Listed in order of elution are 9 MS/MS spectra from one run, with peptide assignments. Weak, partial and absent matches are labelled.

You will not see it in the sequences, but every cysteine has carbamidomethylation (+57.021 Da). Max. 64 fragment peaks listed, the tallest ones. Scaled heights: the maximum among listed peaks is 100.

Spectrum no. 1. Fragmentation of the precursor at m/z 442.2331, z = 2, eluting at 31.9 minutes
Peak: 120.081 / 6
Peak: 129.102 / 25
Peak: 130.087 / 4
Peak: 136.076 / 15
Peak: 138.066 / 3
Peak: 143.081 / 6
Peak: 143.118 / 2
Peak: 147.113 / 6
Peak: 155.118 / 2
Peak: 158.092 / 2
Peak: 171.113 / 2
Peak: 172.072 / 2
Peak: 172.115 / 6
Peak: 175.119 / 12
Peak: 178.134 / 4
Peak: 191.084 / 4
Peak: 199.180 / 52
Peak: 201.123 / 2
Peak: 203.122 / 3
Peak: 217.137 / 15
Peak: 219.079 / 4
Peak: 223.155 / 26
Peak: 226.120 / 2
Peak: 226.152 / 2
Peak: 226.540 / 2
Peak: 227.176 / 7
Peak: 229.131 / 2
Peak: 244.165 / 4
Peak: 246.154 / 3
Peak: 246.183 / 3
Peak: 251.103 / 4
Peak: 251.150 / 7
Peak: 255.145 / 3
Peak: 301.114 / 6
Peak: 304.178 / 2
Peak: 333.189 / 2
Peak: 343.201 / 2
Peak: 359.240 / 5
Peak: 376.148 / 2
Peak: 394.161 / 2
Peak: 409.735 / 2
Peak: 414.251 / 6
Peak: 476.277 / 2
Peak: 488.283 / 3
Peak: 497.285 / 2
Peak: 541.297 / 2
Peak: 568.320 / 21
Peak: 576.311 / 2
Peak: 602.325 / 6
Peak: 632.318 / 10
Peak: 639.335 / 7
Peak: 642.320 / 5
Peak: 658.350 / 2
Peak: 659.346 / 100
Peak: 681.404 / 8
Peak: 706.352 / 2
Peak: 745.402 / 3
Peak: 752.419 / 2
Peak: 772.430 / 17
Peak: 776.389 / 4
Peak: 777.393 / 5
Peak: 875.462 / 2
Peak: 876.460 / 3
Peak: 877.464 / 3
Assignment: MIYTEVK
Reliability: 90%
Marked peaks: {"129.102": "y1-18", "130.087": "y1-17", "136.076": "immonium Y", "147.113": "y1", "217.137": "a2", "246.183": "y2", "476.277": "y4", "639.335": "y5", "752.419": "y6"}

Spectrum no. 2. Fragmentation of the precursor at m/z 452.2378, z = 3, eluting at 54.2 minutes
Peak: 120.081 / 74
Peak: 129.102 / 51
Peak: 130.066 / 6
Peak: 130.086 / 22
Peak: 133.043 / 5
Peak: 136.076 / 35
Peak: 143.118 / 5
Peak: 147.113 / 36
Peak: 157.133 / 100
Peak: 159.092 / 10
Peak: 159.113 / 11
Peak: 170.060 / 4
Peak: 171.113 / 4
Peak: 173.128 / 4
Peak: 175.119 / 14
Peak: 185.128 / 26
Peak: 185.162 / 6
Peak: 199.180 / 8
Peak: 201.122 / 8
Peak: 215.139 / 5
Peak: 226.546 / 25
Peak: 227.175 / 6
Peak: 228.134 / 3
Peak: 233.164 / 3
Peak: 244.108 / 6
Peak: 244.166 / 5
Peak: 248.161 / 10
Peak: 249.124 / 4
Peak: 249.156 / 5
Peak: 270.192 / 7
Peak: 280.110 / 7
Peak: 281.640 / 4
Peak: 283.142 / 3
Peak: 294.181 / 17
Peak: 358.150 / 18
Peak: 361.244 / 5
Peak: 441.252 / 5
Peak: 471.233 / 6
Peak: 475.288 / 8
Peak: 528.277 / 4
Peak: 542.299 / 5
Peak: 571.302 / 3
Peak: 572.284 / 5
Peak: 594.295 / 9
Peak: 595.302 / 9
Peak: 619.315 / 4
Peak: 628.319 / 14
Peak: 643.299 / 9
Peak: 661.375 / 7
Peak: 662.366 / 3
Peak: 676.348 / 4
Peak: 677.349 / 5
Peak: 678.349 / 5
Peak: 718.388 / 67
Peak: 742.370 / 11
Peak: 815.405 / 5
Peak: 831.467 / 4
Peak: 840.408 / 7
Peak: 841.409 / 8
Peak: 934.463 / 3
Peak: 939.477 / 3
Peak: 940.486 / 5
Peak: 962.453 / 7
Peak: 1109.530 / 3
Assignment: VERLEDATFFK
Reliability: 99%
Marked peaks: {"120.081": "immonium F", "129.102": "y1-18", "130.086": "y1-17", "147.113": "y1", "201.122": "a2", "294.181": "y2", "441.252": "y3", "528.277": "ERLE internal", "542.299": "y4", "619.315": "y10-18^2", "628.319": "y10^2", "742.370": "b6"}
Probably co-isolated: ALGWNITK, 2+, precursor 451.76. Ions: b2 185.128, y2 248.161, y3 361.244, y4 475.288, y6 718.388, y7 831.467

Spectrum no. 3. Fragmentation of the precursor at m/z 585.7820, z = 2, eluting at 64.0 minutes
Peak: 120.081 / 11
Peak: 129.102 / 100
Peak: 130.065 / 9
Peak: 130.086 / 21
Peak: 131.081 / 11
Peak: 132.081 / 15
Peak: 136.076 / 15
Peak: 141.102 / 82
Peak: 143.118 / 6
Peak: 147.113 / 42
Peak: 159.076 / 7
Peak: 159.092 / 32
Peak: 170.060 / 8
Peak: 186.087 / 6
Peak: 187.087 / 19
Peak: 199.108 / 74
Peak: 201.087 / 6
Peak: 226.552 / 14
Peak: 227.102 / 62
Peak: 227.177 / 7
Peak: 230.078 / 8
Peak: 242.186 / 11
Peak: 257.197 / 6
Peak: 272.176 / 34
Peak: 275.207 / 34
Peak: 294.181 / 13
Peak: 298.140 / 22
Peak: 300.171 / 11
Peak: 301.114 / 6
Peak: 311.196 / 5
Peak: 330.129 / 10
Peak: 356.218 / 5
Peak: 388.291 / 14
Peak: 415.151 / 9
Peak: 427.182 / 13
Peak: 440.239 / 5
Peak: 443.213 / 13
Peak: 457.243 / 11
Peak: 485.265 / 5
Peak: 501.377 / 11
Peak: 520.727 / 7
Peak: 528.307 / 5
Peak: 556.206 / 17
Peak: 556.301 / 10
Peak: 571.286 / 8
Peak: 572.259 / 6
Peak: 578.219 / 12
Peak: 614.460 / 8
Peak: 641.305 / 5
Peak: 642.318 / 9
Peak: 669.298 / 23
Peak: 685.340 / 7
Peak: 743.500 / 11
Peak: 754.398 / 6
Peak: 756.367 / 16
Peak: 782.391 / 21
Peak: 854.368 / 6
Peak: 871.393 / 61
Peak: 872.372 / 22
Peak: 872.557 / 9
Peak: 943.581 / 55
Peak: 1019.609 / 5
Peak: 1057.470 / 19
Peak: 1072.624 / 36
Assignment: LWDNANYFK
Reliability: 99%
Marked peaks: {"120.081": "immonium F", "129.102": "y1-18", "130.086": "y1-17", "136.076": "immonium Y", "147.113": "y1", "159.092": "immonium W", "272.176": "a2", "294.181": "y2", "300.171": "b2", "301.114": "DNA internal", "457.243": "y3", "520.727": "y8-17^2", "571.286": "y4", "642.318": "y5", "756.367": "y6", "854.368": "y7-17", "871.393": "y7", "1057.470": "y8"}

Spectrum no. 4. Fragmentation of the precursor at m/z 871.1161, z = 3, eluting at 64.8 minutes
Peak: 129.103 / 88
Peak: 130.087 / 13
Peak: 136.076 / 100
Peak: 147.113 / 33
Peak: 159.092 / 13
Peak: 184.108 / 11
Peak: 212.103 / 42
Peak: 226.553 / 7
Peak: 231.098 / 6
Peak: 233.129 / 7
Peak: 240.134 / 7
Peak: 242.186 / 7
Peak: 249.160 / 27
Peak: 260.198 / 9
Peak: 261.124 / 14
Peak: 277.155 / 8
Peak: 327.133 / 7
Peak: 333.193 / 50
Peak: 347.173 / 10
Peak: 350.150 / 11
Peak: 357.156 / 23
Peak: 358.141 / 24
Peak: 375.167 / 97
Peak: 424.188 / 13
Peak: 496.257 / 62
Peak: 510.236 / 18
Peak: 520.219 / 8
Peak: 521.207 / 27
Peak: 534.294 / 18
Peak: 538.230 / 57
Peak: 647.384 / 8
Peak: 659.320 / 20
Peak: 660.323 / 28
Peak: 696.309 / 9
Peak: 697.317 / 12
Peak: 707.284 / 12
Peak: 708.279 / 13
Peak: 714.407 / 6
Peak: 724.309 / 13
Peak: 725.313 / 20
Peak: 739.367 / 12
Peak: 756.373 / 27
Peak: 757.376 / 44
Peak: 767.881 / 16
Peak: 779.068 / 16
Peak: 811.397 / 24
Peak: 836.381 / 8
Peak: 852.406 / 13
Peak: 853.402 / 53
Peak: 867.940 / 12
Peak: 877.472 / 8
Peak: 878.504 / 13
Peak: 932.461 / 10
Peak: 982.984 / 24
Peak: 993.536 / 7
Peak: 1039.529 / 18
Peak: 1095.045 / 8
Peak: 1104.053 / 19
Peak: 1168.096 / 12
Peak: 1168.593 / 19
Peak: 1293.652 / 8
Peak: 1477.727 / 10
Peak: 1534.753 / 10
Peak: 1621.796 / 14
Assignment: YLKELTEISGPSGNEDAVREYIK
Reliability: 99%
Marked peaks: {"129.103": "y1-18", "130.087": "y1-17", "136.076": "immonium Y", "147.113": "y1", "242.186": "y2-18", "249.160": "a2", "260.198": "y2", "277.155": "b2", "534.294": "b4", "647.384": "b5", "739.367": "y13^2", "767.881": "y14^2", "779.068": "y21^3", "811.397": "y15^2", "867.940": "y16^2", "877.472": "b7", "878.504": "y7", "932.461": "y17^2", "982.984": "y18^2", "993.536": "y8", "1039.529": "y19^2", "1095.045": "b20^2", "1104.053": "y20^2", "1168.096": "y21^2", "1168.593": "y21^2 iso1", "1293.652": "y11", "1477.727": "y13", "1534.753": "y14", "1621.796": "y15"}

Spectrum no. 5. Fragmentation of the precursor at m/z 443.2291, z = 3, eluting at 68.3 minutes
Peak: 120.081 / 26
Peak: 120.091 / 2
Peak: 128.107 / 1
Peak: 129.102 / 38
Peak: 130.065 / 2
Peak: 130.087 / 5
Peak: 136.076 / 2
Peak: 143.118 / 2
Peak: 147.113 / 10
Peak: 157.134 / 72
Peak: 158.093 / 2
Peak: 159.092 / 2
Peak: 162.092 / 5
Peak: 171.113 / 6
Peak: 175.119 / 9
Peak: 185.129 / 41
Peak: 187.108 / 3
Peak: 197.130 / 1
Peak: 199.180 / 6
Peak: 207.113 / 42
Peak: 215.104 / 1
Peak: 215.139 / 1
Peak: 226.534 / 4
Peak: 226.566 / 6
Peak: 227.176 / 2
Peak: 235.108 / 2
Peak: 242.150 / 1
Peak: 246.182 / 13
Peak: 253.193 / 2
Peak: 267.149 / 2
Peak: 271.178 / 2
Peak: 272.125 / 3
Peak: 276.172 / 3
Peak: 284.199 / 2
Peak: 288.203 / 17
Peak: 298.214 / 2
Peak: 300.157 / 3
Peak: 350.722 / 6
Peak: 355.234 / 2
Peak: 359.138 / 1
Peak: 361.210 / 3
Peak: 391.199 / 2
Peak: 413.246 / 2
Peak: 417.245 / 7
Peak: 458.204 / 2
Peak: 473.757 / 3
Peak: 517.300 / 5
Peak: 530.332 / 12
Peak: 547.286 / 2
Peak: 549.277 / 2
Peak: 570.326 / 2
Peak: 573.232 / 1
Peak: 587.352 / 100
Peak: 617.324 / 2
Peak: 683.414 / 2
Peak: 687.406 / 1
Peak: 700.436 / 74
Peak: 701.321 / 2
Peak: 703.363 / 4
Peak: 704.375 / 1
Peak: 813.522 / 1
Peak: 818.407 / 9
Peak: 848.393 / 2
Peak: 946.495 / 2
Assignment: SFFKDWGVDVK
Reliability: 99%
Marked peaks: {"120.081": "immonium F", "129.102": "y1-18", "130.087": "y1-17", "147.113": "y1", "159.092": "immonium W", "207.113": "a2", "235.108": "b2", "246.182": "y2", "272.125": "GVD internal", "359.138": "DWG internal", "361.210": "y3", "391.199": "FKD internal", "458.204": "DWGV internal", "473.757": "y8^2", "517.300": "y5", "547.286": "y9^2", "818.407": "y7", "946.495": "y8"}

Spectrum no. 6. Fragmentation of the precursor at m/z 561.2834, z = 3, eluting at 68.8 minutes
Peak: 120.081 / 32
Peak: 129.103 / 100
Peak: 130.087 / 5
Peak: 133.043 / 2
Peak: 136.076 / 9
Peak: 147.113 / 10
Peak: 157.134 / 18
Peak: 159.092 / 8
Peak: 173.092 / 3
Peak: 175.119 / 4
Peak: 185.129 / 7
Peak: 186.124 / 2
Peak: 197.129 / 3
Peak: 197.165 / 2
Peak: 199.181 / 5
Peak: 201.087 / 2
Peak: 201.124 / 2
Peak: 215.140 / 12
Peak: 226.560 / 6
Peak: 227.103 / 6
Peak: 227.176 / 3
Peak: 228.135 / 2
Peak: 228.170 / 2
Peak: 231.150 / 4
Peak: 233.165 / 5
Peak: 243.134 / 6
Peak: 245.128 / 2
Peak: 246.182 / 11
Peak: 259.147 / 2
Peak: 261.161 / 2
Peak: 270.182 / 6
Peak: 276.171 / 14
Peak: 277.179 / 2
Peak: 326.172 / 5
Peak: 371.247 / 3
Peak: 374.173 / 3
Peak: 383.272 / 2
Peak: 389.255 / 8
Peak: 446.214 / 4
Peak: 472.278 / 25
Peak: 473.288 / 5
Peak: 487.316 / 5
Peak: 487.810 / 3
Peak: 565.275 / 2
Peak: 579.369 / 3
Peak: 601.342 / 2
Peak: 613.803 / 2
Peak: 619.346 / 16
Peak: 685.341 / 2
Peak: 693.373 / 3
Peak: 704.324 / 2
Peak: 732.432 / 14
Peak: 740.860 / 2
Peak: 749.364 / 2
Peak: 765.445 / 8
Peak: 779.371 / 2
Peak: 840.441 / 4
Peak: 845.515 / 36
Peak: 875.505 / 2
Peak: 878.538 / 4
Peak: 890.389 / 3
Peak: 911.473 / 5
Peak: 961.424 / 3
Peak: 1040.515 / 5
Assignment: ALEAAWEAYKTWSR
Reliability: 90%
Marked peaks: {"136.076": "immonium Y", "157.134": "a2", "159.092": "immonium W", "175.119": "y1", "185.129": "b2", "245.128": "y2-17", "613.803": "y9^2", "749.364": "y12^2", "840.441": "y6", "911.473": "y7", "1040.515": "y8"}

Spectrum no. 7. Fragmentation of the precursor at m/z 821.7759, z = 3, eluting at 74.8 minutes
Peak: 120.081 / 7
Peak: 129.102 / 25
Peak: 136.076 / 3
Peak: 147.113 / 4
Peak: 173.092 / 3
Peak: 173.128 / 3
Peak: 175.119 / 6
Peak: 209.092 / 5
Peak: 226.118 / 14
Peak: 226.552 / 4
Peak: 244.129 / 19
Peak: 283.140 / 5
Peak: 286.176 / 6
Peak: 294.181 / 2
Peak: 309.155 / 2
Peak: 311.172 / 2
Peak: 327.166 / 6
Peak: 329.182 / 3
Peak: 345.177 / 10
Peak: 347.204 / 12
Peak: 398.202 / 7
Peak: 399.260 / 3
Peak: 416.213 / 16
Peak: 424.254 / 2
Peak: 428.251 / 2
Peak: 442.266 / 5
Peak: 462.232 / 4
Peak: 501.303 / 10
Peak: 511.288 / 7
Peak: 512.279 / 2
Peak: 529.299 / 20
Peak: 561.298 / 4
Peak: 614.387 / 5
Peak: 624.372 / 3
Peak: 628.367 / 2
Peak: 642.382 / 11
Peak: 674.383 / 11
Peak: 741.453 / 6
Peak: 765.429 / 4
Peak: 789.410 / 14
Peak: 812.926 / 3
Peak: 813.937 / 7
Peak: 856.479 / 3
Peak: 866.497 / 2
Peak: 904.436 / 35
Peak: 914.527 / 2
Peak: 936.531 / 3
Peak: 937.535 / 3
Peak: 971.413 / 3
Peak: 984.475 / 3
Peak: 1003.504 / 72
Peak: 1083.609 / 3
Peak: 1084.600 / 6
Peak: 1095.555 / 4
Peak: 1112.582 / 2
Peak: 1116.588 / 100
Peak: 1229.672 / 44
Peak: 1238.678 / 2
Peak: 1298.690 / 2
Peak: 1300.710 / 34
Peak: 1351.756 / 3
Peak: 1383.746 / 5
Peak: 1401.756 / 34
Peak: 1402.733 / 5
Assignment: RAPLIIETSEGAIKYAGNGDIFK
Reliability: 60%
Other candidates: another sequence or form, probability 40%
Marked peaks: {"120.081": "immonium F", "129.102": "y1-18", "136.076": "immonium Y", "147.113": "y1", "294.181": "y2", "561.298": "y5-18", "984.475": "y9", "1095.555": "y10-17", "1112.582": "y10", "1238.678": "b12", "1351.756": "b13"}

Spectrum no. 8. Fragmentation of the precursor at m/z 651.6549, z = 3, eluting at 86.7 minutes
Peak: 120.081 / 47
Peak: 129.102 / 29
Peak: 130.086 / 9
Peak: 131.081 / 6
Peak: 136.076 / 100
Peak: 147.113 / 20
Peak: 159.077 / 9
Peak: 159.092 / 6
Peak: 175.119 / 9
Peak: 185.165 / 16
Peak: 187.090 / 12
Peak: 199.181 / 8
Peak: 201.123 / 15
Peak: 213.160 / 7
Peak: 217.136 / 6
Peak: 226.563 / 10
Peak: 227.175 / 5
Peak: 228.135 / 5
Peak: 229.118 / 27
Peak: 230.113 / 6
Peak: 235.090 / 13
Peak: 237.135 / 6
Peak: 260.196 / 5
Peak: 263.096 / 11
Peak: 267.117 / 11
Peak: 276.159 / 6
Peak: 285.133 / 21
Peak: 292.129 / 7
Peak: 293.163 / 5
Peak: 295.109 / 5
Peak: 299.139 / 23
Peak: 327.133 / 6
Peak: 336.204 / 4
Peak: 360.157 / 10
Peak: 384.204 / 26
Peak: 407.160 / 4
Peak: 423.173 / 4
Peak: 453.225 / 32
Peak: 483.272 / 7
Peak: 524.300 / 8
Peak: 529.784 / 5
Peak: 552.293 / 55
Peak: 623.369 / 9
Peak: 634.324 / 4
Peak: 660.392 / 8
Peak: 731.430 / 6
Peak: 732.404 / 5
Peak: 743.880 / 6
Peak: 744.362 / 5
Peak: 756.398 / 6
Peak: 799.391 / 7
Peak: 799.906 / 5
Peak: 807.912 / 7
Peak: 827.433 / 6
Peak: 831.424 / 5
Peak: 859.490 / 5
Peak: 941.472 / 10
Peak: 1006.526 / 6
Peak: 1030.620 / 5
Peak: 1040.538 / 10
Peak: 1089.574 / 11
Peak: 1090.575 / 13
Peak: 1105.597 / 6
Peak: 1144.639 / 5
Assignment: YYYGMMNTDVVKDILK
Reliability: 90%
Marked peaks: {"129.102": "y1-18", "130.086": "y1-17", "136.076": "immonium Y", "147.113": "y1", "260.196": "y2", "299.139": "a2", "327.133": "b2", "1030.620": "y9", "1144.639": "y10"}

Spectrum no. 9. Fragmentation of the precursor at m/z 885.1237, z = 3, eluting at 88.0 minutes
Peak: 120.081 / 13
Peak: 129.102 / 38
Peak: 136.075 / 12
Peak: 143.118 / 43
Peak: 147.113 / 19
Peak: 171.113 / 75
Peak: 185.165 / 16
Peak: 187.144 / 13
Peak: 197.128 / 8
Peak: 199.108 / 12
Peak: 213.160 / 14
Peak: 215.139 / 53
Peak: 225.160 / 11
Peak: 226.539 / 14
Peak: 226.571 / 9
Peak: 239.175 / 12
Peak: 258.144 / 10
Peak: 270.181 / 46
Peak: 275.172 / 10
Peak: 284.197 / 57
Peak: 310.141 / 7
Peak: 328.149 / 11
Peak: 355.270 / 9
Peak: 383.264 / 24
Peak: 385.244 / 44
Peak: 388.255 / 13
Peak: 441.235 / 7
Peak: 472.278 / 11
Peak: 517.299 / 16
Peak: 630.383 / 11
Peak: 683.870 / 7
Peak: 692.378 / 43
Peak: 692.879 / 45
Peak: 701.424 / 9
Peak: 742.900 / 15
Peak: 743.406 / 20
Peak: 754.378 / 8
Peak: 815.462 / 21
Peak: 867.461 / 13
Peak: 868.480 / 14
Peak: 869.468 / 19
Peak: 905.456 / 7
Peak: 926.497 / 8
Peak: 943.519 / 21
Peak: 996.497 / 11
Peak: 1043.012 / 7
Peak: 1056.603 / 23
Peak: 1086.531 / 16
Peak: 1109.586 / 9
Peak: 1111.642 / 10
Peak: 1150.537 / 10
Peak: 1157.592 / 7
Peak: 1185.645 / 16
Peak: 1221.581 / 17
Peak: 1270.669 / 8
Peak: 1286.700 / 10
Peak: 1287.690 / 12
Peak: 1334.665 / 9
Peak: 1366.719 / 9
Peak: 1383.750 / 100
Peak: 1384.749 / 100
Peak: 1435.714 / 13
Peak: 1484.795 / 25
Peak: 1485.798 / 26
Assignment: VAVLVSSGMGGFLTLAEQNEVM(+15.99)KEK
Reliability: 90%
Marked peaks: {"120.081": "immonium F", "129.102": "y1-18", "143.118": "a2", "147.113": "y1", "171.113": "b2", "258.144": "y2-18", "270.181": "b3", "284.197": "AVL internal", "355.270": "a4", "383.264": "b4", "905.456": "y16^2", "1043.012": "y19^2", "1086.531": "y20^2", "1150.537": "y9", "1221.581": "y10", "1270.669": "y11-64", "1334.665": "y11", "1435.714": "y12", "1484.795": "y13-64", "1485.798": "y13-64 iso1"}

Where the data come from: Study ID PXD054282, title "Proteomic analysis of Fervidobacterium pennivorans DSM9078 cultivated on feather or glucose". The analysed material came from Fervidobacterium pennivorans DSM 9078. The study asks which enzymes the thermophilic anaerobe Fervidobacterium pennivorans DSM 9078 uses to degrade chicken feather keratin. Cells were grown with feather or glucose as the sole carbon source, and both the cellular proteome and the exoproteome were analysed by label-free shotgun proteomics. Experimental condition: strain: DSM 9078; genome: CP003260. Protease used: trypsin. The data come from Orbitrap Exploris 480.